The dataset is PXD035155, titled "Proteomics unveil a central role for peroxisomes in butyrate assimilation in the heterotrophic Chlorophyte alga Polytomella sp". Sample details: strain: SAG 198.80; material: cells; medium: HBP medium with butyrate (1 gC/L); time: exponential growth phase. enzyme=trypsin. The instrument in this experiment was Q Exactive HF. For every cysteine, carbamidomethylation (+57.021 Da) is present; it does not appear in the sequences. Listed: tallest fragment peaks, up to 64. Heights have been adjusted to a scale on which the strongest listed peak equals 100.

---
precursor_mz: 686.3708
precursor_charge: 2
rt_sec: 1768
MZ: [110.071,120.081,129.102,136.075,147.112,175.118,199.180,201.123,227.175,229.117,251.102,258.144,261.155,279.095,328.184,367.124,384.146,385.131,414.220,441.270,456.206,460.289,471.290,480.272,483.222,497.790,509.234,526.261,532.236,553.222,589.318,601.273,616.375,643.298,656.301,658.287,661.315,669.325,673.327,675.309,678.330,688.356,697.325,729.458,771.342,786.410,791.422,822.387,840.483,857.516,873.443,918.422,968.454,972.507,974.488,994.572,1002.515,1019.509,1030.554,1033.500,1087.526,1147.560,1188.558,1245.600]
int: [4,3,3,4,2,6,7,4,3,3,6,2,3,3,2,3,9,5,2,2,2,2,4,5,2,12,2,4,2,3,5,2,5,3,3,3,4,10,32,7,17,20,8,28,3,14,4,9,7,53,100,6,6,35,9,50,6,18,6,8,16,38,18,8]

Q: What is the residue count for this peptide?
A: Length: 11 residues.

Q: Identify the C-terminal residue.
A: Residue: arginine (R).

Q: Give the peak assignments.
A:
110.071	imm(H)
136.075	imm(Y)
175.118	y1
251.102	a2
279.095	b2
497.790	y8(2+)
616.375	y5
729.458	y6
840.483	y7-17
857.516	y7
994.572	y8

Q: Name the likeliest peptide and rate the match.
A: DYVHQLNLITR
Estimated confidence: high, 99%

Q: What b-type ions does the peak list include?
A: b2.

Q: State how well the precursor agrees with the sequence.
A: The error is -2.6 ppm, given a calculated m/z of 686.3726.

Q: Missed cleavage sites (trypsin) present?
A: No missed sites.